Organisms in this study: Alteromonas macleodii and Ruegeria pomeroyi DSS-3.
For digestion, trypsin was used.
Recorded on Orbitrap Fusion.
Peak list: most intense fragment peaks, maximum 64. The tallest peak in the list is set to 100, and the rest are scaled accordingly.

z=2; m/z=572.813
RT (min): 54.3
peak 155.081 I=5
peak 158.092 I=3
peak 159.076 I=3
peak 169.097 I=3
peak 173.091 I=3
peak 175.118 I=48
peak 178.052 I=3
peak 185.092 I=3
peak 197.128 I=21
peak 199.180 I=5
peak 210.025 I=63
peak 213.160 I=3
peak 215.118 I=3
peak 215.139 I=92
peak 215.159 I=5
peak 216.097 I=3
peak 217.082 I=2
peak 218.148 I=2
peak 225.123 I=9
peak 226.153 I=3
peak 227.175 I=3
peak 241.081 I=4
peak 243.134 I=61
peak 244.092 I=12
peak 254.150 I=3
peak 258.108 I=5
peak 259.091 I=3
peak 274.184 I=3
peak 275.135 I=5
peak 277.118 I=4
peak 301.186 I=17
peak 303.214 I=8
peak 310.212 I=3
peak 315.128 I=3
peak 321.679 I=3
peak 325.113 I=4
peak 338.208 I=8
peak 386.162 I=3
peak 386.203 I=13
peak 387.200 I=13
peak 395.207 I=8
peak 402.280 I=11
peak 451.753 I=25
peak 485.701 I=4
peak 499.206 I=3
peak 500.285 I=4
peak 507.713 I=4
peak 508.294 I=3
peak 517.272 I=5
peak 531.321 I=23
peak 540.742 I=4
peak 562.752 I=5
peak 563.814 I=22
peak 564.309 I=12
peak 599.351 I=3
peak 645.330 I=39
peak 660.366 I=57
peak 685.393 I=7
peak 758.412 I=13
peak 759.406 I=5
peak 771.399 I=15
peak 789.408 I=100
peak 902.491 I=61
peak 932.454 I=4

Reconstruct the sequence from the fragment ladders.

Precursor m/z 572.813 at 2+ works out to 1143.611 Da neutral mass.

y ions in order from the C-terminus, measured from water plus a proton (19.018):
y1 175.118: +156.100 = R
y2 303.214: +128.096 = K
y3 402.280: +99.066 = V
y4 531.321: +129.041 = E
y5 660.366: +129.045 = E
y6 789.408: +129.042 = E
y7 902.491: +113.083 = L/I
MH+ - last y ion: 242.13 = a gap, perhaps E + L/I, or K + N

Together the steps give (242.13 Da)LEEEVKR, with each open stretch written as its mass. Any L could be I.

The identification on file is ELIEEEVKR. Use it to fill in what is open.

Gap 242.13 -> EL (242.127)
Calculated mass 1143.614 Da; observed 1143.611 Da.

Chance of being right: 99%
Peak annotations:
y1-NH3	158.092
y1	175.118
int(LI-CO)	199.180
a2	215.139
b2-H2O	225.123
int(LI)	227.175
int(EE-H2O)	241.081
b2	243.134
int(EE)	259.091
y2	303.214
y5-H2O 2+	321.679
b3-H2O	338.208
y6-H2O 2+	386.203
y6 2+	395.207
y3	402.280
y7 2+	451.753
y8 2+	508.294
y4	531.321
precursor-H2O 2+	563.814
y5	660.366
y6-H2O	771.399
y6	789.408
y7	902.491